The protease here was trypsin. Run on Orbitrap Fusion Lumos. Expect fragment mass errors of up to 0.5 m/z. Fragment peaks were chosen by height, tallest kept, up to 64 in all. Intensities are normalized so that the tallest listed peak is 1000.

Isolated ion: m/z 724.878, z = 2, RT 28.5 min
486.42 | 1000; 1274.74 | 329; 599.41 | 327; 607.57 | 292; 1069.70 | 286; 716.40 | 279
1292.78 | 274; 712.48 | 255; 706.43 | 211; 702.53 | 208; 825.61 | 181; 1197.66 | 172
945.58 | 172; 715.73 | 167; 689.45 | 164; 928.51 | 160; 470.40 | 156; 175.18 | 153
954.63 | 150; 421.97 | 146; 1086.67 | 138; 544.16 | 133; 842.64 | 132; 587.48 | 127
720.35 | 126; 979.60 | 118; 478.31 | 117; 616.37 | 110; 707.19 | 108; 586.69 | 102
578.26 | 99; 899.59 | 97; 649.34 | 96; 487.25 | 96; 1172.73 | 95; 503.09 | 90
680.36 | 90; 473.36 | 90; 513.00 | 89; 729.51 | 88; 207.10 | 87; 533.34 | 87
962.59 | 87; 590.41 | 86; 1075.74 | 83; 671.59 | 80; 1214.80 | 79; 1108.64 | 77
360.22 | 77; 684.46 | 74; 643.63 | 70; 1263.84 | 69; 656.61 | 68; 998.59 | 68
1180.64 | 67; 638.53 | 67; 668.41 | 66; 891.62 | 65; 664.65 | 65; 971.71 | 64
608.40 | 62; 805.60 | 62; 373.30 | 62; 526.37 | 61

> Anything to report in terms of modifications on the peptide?
No modification to report.

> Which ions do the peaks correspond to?
y1+ +R 175.18
y5+ 616.37
y6+ +I 729.51
y7+ +L 842.64
y7++ 421.97
y8+ +E 971.71
y8++ 486.42
y9+ +D 1086.67
y9++ 544.16
y10+ +Q 1214.80
y11++ +Y 689.45
b4+ 478.31
b6+ +EL 720.35
b8+ +IE 962.59
b11+ +GVR 1274.74
y4-NH3+ 470.40
y5-NH3+ 599.41
y6-NH3+ 712.48
y7-NH3+ 825.61
y8-NH3+ 954.63
y10-NH3+ 1197.66
b5-NH3+ 590.41
b8-NH3+ 945.58
a2+ 207.10
a7+ 805.60

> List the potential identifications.
AYQDELIEGVRR
Confidence in the match: secure

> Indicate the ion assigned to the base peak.
m/z 486.42 = y8++; the last 8 residues (ELIEGVRR), charge 2+.